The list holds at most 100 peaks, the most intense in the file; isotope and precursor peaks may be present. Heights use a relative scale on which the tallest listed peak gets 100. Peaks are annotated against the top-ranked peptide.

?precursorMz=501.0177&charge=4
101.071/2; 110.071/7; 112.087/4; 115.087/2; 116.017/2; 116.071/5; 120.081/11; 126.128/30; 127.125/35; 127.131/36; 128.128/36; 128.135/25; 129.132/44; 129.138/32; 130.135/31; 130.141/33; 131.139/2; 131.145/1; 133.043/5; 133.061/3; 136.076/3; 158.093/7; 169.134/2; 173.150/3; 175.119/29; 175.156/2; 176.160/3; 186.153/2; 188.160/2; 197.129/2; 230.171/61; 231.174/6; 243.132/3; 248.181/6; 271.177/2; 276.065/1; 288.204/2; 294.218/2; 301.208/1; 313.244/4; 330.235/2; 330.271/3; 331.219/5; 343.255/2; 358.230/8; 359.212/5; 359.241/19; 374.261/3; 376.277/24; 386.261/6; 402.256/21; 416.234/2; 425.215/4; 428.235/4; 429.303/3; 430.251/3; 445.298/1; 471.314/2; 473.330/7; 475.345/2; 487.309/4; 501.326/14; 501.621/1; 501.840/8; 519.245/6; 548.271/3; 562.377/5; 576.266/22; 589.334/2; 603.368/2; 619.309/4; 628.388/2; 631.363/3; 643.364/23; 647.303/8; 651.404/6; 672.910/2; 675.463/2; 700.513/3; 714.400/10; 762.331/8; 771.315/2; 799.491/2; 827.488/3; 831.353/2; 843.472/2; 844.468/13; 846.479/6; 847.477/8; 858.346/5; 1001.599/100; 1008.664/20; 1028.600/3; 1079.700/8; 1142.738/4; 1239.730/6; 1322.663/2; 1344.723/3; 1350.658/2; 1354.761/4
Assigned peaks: y1 +K[TMT6plex] 376.277, y3 +FQ 651.404, y4 +K[TMT6plex] 1008.664, y5 +A 1079.700, y6 +C[Carbamidomethyl] 1239.730, y7 +D 1354.761, b1 +[TMT6plex]-E 359.212, b2 +C[Carbamidomethyl] 519.245, b3 +G 576.266, b4 +A 647.303, b5 +D 762.331, b8 +C[Carbamidomethyl]AK[TMT6plex] 1350.658, y2-17 487.309, a1 331.219, a3 548.271, a4 619.309, a8 1322.663, internal-C[Carbamidomethyl]AK[TMT6plex] 589.334, imm Q 101.071, imm F 120.081, imm C(cam) 133.043, cleaved tag 230.171, tag reporter 126.128, tag reporter 127.125, tag reporter 127.131, tag reporter 128.128, tag reporter 128.135, tag reporter 129.132, tag reporter 129.138, tag reporter 130.135, tag reporter 130.141, tag reporter 131.139, tag reporter 131.145, cleaved tag 13C 231.174
Best candidate: [TMT6plex]-EC[Carbamidomethyl]GADC[Carbamidomethyl]AK[TMT6plex]FQK[TMT6plex]
Certainty: secure
Monoisotopic mass: 2000.0428 Da; Error: -0.6 ppm; Share of listed intensity explained: 56%; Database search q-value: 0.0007; From protein: N-acetylneuraminate-9-phosphate synthase (NANS, Q9NR45); Position in protein: 45-55; Protein's organism: Homo sapiens; Order taken from the database: F9-Q10

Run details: The analysed material came from Homo sapiens. The sample: strain: iPSC line with NKX2-1 GFP and SFTPC tdTomato reporters; material: iPSC-derived alveolar epithelial type 2 cells; genotype: doxycycline-inducible KRAS G12D in AAVS1; extract: whole proteome; tmt mix: doxycycline vs vehicle. The protein sample was treated with trypsin for digestion. Instrument used: Q Exactive HF-X. Fragment m/z values are singly charged equivalents where a charge could be assigned, and as recorded otherwise.